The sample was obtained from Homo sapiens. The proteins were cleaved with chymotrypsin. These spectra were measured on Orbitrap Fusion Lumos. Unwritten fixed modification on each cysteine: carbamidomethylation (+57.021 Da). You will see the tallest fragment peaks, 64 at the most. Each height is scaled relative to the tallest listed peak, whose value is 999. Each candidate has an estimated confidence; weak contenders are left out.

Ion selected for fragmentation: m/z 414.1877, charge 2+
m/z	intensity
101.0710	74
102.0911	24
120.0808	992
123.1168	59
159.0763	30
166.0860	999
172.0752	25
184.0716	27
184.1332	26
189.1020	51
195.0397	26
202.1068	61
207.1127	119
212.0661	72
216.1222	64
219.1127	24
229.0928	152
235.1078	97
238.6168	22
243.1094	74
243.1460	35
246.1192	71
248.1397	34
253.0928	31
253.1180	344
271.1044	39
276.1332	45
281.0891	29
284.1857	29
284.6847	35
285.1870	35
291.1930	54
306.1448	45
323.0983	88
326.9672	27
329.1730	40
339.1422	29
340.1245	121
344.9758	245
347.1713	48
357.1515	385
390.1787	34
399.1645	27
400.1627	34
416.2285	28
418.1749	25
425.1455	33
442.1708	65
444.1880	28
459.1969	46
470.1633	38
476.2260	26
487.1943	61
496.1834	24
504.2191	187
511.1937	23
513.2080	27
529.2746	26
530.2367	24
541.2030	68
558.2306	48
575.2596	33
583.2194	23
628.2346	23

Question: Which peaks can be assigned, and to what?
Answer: 166.0860 y1, 253.1180 y2, 229.0928 b2, 357.1515 b3, 504.2191 b4, 575.2596 b5, 235.1078 y2-H2O, 306.1448 y3-H2O, 212.0661 b2-NH3, 339.1422 b3-H2O, 340.1245 b3-NH3, 487.1943 b4-NH3, 558.2306 b5-NH3, 476.2260 a4, 159.0763 internal AS, 219.1127 internal FA, 243.1094 internal NQ, 248.1397 internal QF-CO, 276.1332 internal QF, 347.1713 internal QFA, 390.1787 internal NQF, 101.0710 immonium Q, 120.0808 immonium F

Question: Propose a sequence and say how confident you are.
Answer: NNQFASF, 99%

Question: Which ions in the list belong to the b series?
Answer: b2, b3, b4 and b5.

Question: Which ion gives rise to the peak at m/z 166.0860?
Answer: Peak m/z 166.0860 -> y1: the last residue (F), charge 1+.